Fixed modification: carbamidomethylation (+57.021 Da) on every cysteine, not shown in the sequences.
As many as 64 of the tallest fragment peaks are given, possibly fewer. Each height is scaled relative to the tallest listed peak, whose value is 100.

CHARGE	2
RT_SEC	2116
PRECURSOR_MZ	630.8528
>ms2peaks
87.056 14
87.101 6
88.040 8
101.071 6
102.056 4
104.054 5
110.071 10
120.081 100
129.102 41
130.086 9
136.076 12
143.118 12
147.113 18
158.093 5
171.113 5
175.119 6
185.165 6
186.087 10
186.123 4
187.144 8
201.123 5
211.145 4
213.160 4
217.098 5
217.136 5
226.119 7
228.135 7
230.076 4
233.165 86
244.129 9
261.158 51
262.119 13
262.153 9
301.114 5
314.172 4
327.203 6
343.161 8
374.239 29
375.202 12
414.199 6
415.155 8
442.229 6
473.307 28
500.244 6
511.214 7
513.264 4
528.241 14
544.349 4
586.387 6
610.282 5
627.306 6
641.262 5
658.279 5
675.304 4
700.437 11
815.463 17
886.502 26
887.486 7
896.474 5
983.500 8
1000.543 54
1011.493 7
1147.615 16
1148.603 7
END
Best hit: IFNADNIVLNK
P(correct): 99%
Modified residues: none; Calculated mass: 1259.6874 Da; Share of listed intensity explained: 77%; Bonds covered: 10 of 10; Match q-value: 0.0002; Protein match: Mannitol-specific phosphotransferase enzyme IIA component (ANACAC_02724, B0MGK6); Protein positions: 4-14; Protein's organism: Anaerostipes caccae; Stretches of unproven order: none
Ion assignments: 87.056 -> imm(N); 88.040 -> imm(D); 120.081 -> imm(F); 129.102 -> y1-H2O; 130.086 -> y1-NH3; 147.113 -> y1; 158.093 -> NA-CO internal; 185.165 -> IV-CO internal; 186.087 -> NA internal; 213.160 -> IV internal; 228.135 -> NI internal; 230.076 -> DN internal; 233.165 -> a2; 244.129 -> y2-NH3; 261.158 -> b2; 262.119 -> FN internal; 301.114 -> NAD internal; 327.203 -> NIV internal; 343.161 -> DNI internal; 374.239 -> y3; 375.202 -> b3; 414.199 -> ADNI internal; 415.155 -> NADN internal; 442.229 -> DNIV internal; 473.307 -> y4; 586.387 -> y5; 658.279 -> b6-NH3; 675.304 -> b6; 700.437 -> y6; 815.463 -> y7; 886.502 -> y8; 983.500 -> b9-NH3; 1000.543 -> b9; 1147.615 -> y10

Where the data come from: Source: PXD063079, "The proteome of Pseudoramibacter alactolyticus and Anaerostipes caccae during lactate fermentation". Organisms in this study: Anaerostipes caccae and Pseudoramibacter alactolyticus. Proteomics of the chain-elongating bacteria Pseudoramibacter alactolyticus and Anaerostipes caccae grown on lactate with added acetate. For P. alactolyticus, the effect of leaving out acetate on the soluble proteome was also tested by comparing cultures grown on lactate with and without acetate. Proteins were proteolysed with trypsin. The fragmentation method was HCD, and the measurements were made on Q Exactive.